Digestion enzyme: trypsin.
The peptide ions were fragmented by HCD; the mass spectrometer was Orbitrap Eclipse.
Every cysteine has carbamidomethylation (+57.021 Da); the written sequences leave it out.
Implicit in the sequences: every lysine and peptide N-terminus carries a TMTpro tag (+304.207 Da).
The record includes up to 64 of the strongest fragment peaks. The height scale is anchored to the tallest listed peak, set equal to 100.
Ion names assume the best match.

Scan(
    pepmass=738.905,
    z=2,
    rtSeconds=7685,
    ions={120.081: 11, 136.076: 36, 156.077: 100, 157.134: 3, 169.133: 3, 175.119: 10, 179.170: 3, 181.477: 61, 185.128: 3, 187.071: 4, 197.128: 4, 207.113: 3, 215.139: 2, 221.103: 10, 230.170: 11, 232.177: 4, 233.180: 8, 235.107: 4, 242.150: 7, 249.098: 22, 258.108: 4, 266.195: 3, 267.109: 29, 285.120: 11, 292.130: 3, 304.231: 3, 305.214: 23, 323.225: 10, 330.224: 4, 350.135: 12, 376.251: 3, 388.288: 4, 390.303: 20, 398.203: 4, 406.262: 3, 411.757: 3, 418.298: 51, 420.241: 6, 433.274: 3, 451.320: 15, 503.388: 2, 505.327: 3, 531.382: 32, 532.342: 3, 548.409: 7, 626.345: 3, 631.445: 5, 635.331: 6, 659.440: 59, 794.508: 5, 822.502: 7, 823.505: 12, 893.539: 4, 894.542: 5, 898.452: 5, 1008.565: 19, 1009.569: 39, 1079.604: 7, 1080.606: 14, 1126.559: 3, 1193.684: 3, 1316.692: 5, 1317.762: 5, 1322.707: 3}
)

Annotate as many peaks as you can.
  136.076 imm. Y
  156.077 y1
  157.134 internal-AL-CO
  185.128 internal-AL
  187.071 internal-AD
  207.113 internal-YA-CO
  235.107 internal-YA
  242.150 internal-LQ
  258.108 internal-ADA
  267.109 y2-H2O
  285.120 y2
  292.130 internal-QY
  305.214 cleaved tag
  350.135 internal-YAD
  390.303 a1
  398.203 y3
  418.298 b1
  503.388 a2
  531.382 b2
  631.445 a3
  659.440 b3
  794.508 a4
  822.502 b4
  893.539 b5
  1008.565 b6
  1079.604 b7

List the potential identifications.
LLQYADALEH
Est. probability: 0.99

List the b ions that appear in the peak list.
b1, b2, b3, b4, b5, b6 and b7.

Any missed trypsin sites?
It has none.

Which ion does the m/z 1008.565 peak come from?
m/z 1008.565 = b6; the first 6 residues (LLQYAD), charge 1+.

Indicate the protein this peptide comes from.
NADH dehydrogenase [ubiquinone] 1 alpha subcomplex subunit 10, mitochondrial (Ndufa10, Q99LC3, Mus musculus), residues 140 to 149.